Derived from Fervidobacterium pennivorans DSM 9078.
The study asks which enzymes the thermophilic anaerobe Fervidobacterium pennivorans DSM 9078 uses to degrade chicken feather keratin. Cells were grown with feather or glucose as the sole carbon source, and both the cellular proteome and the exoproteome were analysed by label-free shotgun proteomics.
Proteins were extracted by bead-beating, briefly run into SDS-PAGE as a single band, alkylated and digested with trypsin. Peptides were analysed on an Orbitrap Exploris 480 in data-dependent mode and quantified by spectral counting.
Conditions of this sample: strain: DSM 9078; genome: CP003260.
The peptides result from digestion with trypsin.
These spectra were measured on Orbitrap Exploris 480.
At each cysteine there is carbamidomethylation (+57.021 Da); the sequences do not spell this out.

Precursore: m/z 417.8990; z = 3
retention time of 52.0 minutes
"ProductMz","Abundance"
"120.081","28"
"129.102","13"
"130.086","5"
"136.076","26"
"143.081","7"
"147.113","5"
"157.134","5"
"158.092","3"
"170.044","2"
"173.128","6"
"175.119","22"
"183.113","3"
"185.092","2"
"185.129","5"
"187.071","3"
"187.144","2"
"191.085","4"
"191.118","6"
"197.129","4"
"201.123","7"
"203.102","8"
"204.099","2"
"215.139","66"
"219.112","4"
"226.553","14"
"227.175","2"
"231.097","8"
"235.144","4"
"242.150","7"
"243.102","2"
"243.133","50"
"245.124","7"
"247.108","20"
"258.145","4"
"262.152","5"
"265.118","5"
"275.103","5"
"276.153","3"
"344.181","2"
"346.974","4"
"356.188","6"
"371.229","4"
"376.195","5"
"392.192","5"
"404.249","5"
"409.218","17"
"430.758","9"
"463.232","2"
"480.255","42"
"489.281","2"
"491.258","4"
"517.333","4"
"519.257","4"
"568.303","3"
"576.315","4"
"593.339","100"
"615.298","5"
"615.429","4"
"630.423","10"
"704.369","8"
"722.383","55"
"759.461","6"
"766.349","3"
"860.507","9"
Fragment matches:
147.113 y1
276.153 y2
404.249 y3
517.333 y4
630.423 y5
759.461 y6
860.507 y7
430.758 y7^2
129.102 y1-H2O
130.086 y1-NH3
258.145 y2-H2O
371.229 y6-H2O^2
275.103 b2-H2O
480.255 b8-NH3^2
265.118 a2
344.181 internal TEL
136.076 imm Y
Peptide call: EYVTELLKEK
Assignment confidence: very strong
PTMs: none | Formula: C57H94N12O19 | Calculated mass: 1250.6758 Da | Mass error: -0.5 ppm | Species: Fervidobacterium pennivorans | Measured neutral mass: 1250.675 Da | Residues the ladder does not order: E1-V3